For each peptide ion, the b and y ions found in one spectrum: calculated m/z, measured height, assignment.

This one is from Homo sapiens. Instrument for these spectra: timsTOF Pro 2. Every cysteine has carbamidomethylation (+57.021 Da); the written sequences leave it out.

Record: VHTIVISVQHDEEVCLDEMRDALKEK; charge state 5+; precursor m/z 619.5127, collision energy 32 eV
451.266 999 <b4>
550.335 345 <b5>
588.372 287 <y5>
617.808 867 <y10²⁺>
663.419 264 <b6>
674.350 478 <y11²⁺>
744.378 713 <b13²⁺>
754.366 470 <y12²⁺>
793.912 426 <b14²⁺>
849.519 492 <b8>
990.456 382 <y16²⁺>

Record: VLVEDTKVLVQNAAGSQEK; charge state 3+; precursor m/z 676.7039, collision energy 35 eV
213.160 717 <b2>
393.224 739 <b7²⁺>
404.214 688 <y3>
466.725 912 <y9²⁺>
491.246 326 <y4>
548.267 550 <y5>
612.864 391 <b11²⁺>
619.305 999 <y6>
669.885 767 <b12²⁺>
690.342 601 <y7>
705.404 688 <b13²⁺>
736.907 442 <y14²⁺>
769.433 630 <b15²⁺>
785.440 514 <b7>
794.420 739 <y15²⁺>
804.385 630 <y8>
858.942 919 <y16²⁺>
884.509 507 <b8>
908.476 463 <y17²⁺>
932.443 572 <y9>
965.018 579 <y18²⁺>
997.593 608 <b9>
1031.512 463 <y10>
1096.661 391 <b10>
1144.596 463 <y11>
1224.720 319 <b11>
1243.664 80 <y12>

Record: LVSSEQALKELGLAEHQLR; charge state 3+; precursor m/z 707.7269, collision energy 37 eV
543.295 999 <b10²⁺>
684.890 565 <b13²⁺>
703.909 627 <y12²⁺>
739.428 743 <y13²⁺>
866.484 225 <y7>
911.495 511 <y16²⁺>
923.506 550 <y8>
955.010 658 <y17²⁺>
956.541 612 <b9>
1085.584 310 <b10>

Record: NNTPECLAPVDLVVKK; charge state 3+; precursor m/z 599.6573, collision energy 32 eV
449.292 999 <y8²⁺>
556.236 483 <b5>
586.429 577 <y5>
701.456 912 <y6>
716.267 375 <b6>
734.416 670 <y13²⁺>
784.939 309 <y14²⁺>
800.524 590 <y7>
829.351 60 <b7>
897.577 436 <y8>
900.388 268 <b8>
968.614 329 <y9>
1081.698 623 <y10>
1324.620 563 <b12>
1370.771 295 <y12>

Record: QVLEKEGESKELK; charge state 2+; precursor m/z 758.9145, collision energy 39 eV
260.197 999 <y2>
341.218 804 <b3>
389.239 975 <y3>
470.261 512 <b4>
790.430 743 <y7>
913.463 804 <b8>
919.473 670 <y8>
1047.568 451 <y9>
1176.611 621 <y10>
1257.632 646 <b11>
1289.695 889 <y11>

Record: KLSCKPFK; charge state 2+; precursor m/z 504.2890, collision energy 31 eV
519.329 683 <y4>
617.344 568 <b5>
679.360 473 <y5>
714.397 999 <b6>
766.392 810 <y6>
879.476 652 <y7>

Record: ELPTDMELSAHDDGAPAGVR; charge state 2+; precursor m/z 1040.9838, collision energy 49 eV
499.299 885 <y5>
556.261 582 <b5>
627.357 531 <y7>
687.302 531 <b6>
742.384 544 <y8>
816.344 999 <b7>
857.411 468 <y9>
994.470 316 <y10>
1065.507 341 <y11>
1152.539 519 <y12>
1339.583 430 <b12>
1454.610 506 <b13>
1525.706 480 <y15>
1582.669 329 <b15>

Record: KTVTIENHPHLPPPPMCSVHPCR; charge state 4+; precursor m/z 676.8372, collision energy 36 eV
334.668 525 <y5²⁺>
432.202 398 <y3>
458.200 417 <y7²⁺>
569.261 221 <y4>
572.246 999 <y9²⁺>
620.773 474 <y10²⁺>
635.849 474 <b11²⁺>
668.330 670 <y5>
669.299 588 <y11²⁺>
684.375 474 <b12²⁺>
717.826 544 <y12²⁺>
755.362 752 <y6>
915.392 360 <y7>
1143.486 386 <y9>
1188.562 417 <y20²⁺>
1240.538 607 <y10>
1270.690 171 <b11>
1337.591 183 <y11>
1464.796 297 <b13>

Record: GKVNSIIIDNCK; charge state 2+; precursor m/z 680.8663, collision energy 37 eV
421.186 999 <y3>
536.213 493 <y4>
599.351 611 <b6>
649.297 72 <y5>
712.435 230 <b7>
762.381 572 <y6>
825.519 440 <b8>
875.466 467 <y7>
962.498 453 <y8>
1076.541 72 <y9>
1175.609 131 <y10>
1214.620 237 <b11>

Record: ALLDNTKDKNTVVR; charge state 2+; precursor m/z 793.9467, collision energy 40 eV
274.187 717 <y2>
298.213 818 <b3>
474.303 484 <y4>
588.346 787 <y5>
628.330 999 <b6>
716.441 596 <y6>
831.468 696 <y7>
871.452 545 <b8>
959.563 888 <y8>
1060.611 464 <y9>
1313.706 242 <b12>
1402.765 464 <y12>